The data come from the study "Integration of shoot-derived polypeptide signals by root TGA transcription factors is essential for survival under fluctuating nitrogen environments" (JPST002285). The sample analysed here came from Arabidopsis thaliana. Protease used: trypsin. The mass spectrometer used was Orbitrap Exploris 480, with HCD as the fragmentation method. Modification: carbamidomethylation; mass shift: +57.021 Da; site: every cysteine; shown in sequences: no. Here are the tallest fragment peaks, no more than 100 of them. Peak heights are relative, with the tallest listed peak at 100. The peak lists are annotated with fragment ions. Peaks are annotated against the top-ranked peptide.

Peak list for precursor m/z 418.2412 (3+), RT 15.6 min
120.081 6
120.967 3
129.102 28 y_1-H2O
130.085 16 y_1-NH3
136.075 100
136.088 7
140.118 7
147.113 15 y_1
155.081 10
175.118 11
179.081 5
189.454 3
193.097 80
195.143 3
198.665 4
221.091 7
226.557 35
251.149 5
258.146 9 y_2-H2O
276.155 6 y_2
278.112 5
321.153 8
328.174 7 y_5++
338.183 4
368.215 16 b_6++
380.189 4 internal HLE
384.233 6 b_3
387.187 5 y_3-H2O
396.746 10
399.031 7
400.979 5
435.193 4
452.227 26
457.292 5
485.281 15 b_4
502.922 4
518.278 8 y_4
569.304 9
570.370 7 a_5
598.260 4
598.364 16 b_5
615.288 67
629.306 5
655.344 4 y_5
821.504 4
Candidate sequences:
  RLNTIHLEEK [90%]
PTMs: none | Elemental formula: C54H93N17O17 | Calculated mass: 1251.6935 Da | Error: +6.6 ppm | Matched intensity: 27% | Backbone bonds with an ion: 6 of 9 | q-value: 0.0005 | Measured neutral mass: 1251.702 Da | Stretches of unproven order: R1-N3, L7-E8